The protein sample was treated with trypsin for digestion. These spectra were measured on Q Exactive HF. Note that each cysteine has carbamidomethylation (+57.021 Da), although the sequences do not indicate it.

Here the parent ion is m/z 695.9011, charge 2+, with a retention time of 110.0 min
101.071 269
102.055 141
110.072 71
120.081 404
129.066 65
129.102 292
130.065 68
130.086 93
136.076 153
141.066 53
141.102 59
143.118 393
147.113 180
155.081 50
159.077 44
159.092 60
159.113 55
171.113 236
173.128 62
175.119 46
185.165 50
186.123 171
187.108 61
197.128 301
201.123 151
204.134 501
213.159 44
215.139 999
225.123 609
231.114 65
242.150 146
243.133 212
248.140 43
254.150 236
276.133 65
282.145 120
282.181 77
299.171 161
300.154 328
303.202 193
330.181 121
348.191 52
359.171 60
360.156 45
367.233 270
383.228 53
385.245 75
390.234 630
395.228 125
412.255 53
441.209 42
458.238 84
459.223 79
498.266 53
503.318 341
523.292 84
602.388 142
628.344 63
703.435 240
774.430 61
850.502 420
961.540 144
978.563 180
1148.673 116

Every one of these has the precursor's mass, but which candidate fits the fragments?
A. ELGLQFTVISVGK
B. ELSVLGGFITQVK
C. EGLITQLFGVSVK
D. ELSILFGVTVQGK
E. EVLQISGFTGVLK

Candidate A, ELGLQFTVISVGK. Matched b and y ions stand at 12 for A, 3 for B, 3 for C, 4 for D and 1 for E.

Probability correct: 99%
Labelled peaks: 101.071 imm. Q, 102.055 a1+, 120.081 imm. F, 129.102 y1-H2O+, 130.086 y1-NH3+, 143.118 int. LG-CO, 147.113 y1+, 171.113 int. LG, 173.128 int. TV-CO, 185.165 int. VI-CO, 186.123 y2-H2O+, 187.108 y2-NH3+, 201.123 int. TV, 204.134 y2+, 213.159 int. VI, 215.139 a2+, 225.123 b2-H2O+, 242.150 int. LQ, 243.133 b2+, 248.140 int. QF-CO, 276.133 int. QF, 282.145 b3-H2O+, 299.171 int. GLQ, 300.154 b3+, 303.202 y3+, 330.181 int. FTV-H2O, 348.191 int. FTV, 390.234 y4+, 395.228 b4-H2O+, 412.255 int. LGLQ, 503.318 y5+, 523.292 b5-H2O+, 602.388 y6+, 703.435 y7+, 850.502 y8+, 961.540 y9-NH3+, 978.563 y9+, 1148.673 y11+